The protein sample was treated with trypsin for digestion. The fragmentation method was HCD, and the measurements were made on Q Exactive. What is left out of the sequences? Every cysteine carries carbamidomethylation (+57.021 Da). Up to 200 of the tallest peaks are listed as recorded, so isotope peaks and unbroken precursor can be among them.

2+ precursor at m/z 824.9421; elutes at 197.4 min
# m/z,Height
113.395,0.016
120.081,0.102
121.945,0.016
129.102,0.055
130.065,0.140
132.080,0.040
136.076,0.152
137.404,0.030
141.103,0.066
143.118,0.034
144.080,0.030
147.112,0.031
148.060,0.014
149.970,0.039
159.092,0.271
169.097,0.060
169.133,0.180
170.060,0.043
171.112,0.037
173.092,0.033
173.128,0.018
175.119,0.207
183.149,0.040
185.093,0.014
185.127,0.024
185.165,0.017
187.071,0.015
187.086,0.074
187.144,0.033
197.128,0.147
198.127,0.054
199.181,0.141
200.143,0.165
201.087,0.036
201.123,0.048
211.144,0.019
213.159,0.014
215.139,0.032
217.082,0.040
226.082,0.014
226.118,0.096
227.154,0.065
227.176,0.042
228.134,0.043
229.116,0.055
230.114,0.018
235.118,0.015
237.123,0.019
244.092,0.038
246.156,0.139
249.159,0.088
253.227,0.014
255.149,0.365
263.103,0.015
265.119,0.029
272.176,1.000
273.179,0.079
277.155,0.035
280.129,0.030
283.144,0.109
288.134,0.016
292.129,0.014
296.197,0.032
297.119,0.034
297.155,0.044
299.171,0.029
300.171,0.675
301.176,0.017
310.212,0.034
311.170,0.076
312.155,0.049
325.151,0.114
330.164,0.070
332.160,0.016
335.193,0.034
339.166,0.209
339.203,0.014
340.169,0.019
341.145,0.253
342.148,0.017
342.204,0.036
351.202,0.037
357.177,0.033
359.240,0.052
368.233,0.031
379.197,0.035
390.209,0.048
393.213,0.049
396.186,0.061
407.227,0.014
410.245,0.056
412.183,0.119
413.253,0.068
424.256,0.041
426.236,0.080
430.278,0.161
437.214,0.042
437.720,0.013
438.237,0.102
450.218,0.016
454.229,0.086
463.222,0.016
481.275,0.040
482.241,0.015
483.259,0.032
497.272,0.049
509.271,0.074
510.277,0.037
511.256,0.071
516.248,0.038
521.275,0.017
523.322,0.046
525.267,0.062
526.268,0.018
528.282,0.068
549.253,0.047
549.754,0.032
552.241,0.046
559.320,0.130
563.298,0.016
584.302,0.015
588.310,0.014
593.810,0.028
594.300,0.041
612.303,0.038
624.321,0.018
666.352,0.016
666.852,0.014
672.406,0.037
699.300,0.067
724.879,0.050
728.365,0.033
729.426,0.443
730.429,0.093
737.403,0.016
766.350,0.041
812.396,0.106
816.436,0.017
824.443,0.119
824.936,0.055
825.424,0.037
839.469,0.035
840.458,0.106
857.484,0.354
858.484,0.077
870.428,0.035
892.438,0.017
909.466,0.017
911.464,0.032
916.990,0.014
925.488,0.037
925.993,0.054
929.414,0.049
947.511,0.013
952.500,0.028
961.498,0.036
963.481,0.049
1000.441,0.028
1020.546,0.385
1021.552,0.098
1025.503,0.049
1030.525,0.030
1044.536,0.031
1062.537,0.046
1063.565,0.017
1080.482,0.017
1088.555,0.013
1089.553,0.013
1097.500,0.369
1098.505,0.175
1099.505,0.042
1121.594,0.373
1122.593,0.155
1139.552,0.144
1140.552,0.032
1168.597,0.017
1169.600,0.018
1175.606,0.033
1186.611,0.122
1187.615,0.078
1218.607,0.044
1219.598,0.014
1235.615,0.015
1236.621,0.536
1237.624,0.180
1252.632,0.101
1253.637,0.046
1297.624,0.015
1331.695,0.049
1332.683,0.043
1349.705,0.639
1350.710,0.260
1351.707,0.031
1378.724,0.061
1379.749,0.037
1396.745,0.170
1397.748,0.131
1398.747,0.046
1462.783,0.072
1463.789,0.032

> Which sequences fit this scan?
WLLDTYQGIEAIAR
Est. probability: 99%
Alternative assignments: none close

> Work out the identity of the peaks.
175.119,y1
246.156,y2
359.240,y3
430.278,y4
559.320,y5
672.406,y6
729.426,y7
857.484,y8
1020.546,y9
1121.594,y10
1236.621,y11
1349.705,y12
1462.783,y13
300.171,b2
413.253,b3
528.282,b4
839.469,y8-H2O
840.458,y8-NH3
1218.607,y11-H2O
1331.695,y12-H2O
666.352,y12-H2O++
272.176,a2
824.936,precursor++
143.118,int(GI-CO)
171.112,int(GI)
173.092,int(EA-CO)
185.127,int(AI)
199.181,int(LL-CO)
201.087,int(EA)
201.123,int(LD-CO)
217.082,int(DT)
227.176,int(LL)
229.116,int(LD)
237.123,int(TY-CO)
265.119,int(TY)
292.129,int(YQ)
299.171,int(QGI)
312.155,int(LDT-H2O)
330.164,int(LDT)
342.204,int(LLD)
136.076,imm. Y
159.092,imm. W
273.179,a2 isotope
301.176,b2 isotope
666.852,y12-H2O++ isotope
730.429,y7 isotope
858.484,y8 isotope
1021.552,y9 isotope
1122.593,y10 isotope
1237.624,y11 isotope
1350.710,y12 isotope
1351.707,y12 2nd isotope
1463.789,y13 isotope

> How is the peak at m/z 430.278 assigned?
mz=430.278; ion=y4; description=the last 4 residues (AIAR), charge 1+

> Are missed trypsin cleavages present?
There are none.